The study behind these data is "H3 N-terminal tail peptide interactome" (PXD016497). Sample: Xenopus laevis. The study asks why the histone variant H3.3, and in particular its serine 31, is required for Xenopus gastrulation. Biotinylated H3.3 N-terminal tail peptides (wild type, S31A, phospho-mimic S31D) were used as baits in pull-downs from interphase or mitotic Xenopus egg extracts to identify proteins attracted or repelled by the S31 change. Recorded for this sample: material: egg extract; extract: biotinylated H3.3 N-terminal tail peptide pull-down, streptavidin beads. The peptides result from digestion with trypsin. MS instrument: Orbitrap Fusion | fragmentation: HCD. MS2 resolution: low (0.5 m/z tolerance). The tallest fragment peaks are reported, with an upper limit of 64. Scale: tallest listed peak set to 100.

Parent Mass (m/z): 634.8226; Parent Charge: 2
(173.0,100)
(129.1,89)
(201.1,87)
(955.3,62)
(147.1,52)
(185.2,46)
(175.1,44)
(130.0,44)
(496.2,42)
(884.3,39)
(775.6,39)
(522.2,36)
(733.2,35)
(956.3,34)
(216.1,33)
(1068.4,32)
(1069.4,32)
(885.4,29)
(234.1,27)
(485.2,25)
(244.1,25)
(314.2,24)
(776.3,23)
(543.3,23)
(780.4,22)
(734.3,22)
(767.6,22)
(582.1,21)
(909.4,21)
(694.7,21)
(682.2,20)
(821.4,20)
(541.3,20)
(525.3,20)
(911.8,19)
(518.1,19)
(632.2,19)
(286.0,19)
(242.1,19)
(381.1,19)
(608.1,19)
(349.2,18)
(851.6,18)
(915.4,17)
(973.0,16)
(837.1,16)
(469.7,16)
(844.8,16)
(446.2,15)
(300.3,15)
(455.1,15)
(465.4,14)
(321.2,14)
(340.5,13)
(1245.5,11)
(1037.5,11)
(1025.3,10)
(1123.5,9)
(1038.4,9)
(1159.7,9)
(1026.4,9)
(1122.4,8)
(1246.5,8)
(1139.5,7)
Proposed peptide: SLLADSSVFDSK
Match probability: 0.99
Chemical formula: C55H89N13O21 | Theoretical neutral mass: 1267.6296 Da | Precursor mass error: +0.8 ppm | Bond coverage: 8 of 11 | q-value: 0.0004 | Neutral mass: 1267.631 Da
Peak identities: 129.1 (y1-H2O), 147.1 (y1), 173.0 (a2), 201.1 (b2), 216.1 (y2-H2O), 234.1 (y2), 314.2 (b3), 349.2 (y3), 496.2 (y4), 682.2 (y6), 884.3 (y8), 955.3 (y9), 956.3 (y9 isotope), 1068.4 (y10), 1122.4 (b11)